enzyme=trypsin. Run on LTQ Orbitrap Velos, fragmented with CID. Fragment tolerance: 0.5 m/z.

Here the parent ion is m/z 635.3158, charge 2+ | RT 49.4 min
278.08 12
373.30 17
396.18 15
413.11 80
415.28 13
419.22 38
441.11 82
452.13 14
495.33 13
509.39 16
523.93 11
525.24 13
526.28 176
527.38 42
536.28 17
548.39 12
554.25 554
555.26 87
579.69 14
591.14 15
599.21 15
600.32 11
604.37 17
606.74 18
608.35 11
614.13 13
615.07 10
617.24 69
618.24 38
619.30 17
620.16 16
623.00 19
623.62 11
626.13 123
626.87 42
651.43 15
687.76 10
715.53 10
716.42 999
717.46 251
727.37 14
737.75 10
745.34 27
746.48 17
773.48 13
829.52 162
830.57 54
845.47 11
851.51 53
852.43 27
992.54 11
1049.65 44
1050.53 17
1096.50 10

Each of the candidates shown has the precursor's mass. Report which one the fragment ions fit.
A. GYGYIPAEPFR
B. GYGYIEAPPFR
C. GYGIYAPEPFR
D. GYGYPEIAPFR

A

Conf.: 99%
Fragment annotation: 419.22 (y3) | 716.42 (y6) | 829.52 (y7) | 1049.65 (y9) | 441.11 (b4) | 554.25 (b5) | 851.51 (b8) | 413.11 (a4) | 526.28 (a5) | 626.13 (precursor-18(2+)) | 555.26 (b5 isotope) | 717.46 (y6 isotope) | 830.57 (y7 isotope) | 852.43 (b8 isotope) | 1050.53 (y9 isotope)